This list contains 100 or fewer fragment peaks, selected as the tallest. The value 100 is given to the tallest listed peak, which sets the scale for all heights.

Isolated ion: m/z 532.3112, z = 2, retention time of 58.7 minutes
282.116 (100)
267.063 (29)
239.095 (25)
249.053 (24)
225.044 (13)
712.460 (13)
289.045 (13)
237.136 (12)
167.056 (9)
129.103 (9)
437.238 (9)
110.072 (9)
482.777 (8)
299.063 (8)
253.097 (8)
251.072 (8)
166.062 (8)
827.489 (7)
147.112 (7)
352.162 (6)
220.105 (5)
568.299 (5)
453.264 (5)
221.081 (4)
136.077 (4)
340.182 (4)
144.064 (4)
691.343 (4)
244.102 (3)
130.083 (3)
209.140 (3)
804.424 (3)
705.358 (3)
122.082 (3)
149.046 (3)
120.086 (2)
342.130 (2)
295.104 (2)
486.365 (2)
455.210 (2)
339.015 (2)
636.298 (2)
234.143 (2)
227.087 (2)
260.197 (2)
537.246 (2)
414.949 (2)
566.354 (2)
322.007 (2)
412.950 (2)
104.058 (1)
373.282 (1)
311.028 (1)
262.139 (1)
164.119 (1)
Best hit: VHDPELLIK [0.99]
PTMs: none; Elemental formula: C49H82N12O14; Error: +0.5 ppm; Matched intensity: 21%; Protein match: aspartate--tRNA ligase (GSPATT00014863001, A0DA89); Taxon: Paramecium tetraurelia; Order taken from the database: P4-E5
Annotation:
y1: 147.112
y2: 260.197
y3: 373.282
y4: 486.365
y6: 712.460
y7: 827.489
y8^2+: 482.777
b2: 237.136
b3: 352.162
b6: 691.343
b7: 804.424
y1-H2O: 129.103
a2: 209.140
immonium H: 110.072

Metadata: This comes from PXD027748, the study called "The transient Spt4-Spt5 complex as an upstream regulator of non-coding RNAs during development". In terms of species, the sample is from Paramecium tetraurelia. The sample: material: whole-cell extract; time: beginning of sexual cycle (meiosis); medium: WGP medium, then starved; extract: anti-FLAG immunoprecipitate. Protein digestion was performed with trypsin. The experiment used Q Exactive as its mass spectrometer.